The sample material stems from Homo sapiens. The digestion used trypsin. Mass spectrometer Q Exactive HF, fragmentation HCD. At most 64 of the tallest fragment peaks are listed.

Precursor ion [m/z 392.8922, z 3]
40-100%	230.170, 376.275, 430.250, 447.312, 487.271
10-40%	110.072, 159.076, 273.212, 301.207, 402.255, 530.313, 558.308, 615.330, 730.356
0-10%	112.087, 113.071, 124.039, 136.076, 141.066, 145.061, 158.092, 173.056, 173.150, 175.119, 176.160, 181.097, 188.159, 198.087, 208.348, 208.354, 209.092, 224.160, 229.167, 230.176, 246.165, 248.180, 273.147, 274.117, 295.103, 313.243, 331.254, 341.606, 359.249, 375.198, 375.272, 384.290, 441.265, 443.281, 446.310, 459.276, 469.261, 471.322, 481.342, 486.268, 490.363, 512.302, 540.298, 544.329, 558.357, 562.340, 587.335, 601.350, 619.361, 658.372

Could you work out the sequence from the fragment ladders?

Taking the precursor at m/z 392.8922 with its charge of 3+, we get a neutral mass of 1175.655 Da.

y ladder from the C-terminus, baseline water + proton = 19.018:
y1 376.275: +357.257 = K(+229.16)
y2 447.312: +71.037 = A
y3 562.340: +115.028 = D
y4 619.361: +57.021 = G
What remains between the final y ion and the whole peptide (MH+)? 557.30 = residues not identified by this step

b ions, from the N-terminus, starting at a proton (1.007):
b1 301.207: +300.200 = A with the terminal +229.16
b2 430.250: +129.043 = E
b3 487.271: +57.021 = G
b4 558.308: +71.037 = A
b5 615.330: +57.022 = G
b6 730.356: +115.026 = D
From the last b ion up to MH+ less water: 428.30 = a gap that could be A + K(+229.16)

matched_peptide = (+229.16)-AEGAGDAK(+229.16); calculated_mass = 1175.655 Da.

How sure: 0.99
Fragment matches:
* 145.061 = int. GD-CO
* 173.056 = int. GD
* 224.160 = y2++
* 230.170 = tag ion
* 273.212 = a1
* 301.207 = b1
* 359.249 = y1-NH3
* 376.275 = y1
* 402.255 = a2
* 430.250 = b2
* 447.312 = y2
* 459.276 = a3
* 469.261 = b3-H2O
* 487.271 = b3
* 530.313 = a4
* 540.298 = b4-H2O
* 544.329 = y3-H2O
* 558.308 = b4
* 562.340 = y3
* 587.335 = a5
* 601.350 = y4-H2O
* 615.330 = b5
* 619.361 = y4
* 730.356 = b6